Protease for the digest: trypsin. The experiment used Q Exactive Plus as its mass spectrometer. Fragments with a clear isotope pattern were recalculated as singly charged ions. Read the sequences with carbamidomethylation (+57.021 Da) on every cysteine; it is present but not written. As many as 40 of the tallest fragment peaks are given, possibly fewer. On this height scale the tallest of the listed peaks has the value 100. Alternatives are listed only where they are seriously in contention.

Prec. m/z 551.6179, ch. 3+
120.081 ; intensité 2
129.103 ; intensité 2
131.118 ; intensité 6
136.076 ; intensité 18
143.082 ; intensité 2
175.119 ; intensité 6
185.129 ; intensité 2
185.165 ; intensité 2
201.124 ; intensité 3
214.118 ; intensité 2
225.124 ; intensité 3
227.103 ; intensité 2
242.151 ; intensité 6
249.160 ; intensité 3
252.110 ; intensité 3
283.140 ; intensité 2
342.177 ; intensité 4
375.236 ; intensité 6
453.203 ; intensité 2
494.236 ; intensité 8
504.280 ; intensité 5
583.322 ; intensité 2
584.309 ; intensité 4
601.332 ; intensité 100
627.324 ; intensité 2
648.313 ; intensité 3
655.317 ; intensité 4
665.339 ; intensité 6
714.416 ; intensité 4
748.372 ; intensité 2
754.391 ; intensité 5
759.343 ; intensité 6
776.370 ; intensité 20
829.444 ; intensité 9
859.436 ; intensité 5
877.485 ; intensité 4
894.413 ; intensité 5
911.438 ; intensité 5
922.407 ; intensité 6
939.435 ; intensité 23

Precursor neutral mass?
With 1.00728 as the proton mass, (m/z − 1.00728) × 3 = 1651.832 Da.

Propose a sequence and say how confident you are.
#1 LEHNPGQYIPESLR, 99%

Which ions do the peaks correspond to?
Y immonium 136.076
y1 175.119
SL internal 201.124
b2-H2O 225.124
PE internal 227.103
HN internal 252.110
PGQ internal 283.140
y3 375.236
b4 494.236
y4 504.280
y5-H2O 583.322
y5-NH3 584.309
y5 601.332
b6 648.313
y6 714.416
a7 748.372
b7-NH3 759.343
b7 776.370
y7 877.485
a8 911.438
b8-NH3 922.407
b8 939.435

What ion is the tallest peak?
m/z 601.332 is assigned as y5, that is, the last 5 residues (PESLR), charge 1+.

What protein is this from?
Fumarate hydratase class I (DP202_16935, A0A330GG43), residues 338 to 351 (not unique: other genes encoding it, 9).